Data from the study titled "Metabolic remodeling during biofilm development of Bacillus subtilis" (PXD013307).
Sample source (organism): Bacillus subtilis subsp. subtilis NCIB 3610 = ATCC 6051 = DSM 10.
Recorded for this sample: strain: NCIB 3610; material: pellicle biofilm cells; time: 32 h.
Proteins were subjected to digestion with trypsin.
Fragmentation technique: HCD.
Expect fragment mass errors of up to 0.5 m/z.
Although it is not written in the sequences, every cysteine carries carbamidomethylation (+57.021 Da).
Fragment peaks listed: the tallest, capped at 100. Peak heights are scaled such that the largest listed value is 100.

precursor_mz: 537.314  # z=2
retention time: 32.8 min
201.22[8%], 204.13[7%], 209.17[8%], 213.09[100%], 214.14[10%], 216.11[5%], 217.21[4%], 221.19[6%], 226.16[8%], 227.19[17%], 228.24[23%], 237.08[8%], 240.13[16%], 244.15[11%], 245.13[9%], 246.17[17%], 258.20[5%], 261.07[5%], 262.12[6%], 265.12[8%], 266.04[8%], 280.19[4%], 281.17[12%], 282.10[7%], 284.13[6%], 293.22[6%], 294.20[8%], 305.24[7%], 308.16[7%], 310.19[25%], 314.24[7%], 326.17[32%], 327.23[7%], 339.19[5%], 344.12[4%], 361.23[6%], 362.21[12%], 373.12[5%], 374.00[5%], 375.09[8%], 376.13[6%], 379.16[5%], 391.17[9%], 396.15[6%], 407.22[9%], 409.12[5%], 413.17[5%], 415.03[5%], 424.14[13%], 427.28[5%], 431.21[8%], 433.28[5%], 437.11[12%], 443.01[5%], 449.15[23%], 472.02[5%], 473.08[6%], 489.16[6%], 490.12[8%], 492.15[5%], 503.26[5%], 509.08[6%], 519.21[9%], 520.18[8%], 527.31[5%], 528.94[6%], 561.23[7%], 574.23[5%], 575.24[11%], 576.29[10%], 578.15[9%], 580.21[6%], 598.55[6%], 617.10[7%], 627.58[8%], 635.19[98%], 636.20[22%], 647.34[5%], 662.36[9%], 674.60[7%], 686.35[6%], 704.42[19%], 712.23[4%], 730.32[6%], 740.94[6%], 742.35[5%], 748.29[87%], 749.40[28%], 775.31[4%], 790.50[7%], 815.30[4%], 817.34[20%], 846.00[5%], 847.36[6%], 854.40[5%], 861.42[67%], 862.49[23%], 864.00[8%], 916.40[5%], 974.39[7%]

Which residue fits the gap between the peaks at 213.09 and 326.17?
Observed 113.08, residue mass 113.08, matched to leucine or isoleucine (L/I).

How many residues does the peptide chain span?
Number of residues: 11.

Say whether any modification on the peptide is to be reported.
No, there is none to report.

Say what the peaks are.
204.13 y2, 305.24 y3, 362.21 y4, 449.15 y5, 578.15 y6, 635.19 y7, 748.29 y8, 375.09 y8++, 861.42 y9, 974.39 y10, 213.09 b2, 326.17 b3, 344.12 y4-H2O, 561.23 y6-NH3, 730.32 y8-H2O, 308.16 b3-H2O, 636.20 y7 iso1, 749.40 y8 iso1, 862.49 y9 iso1

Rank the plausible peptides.
* VLIIGESGTGK, confident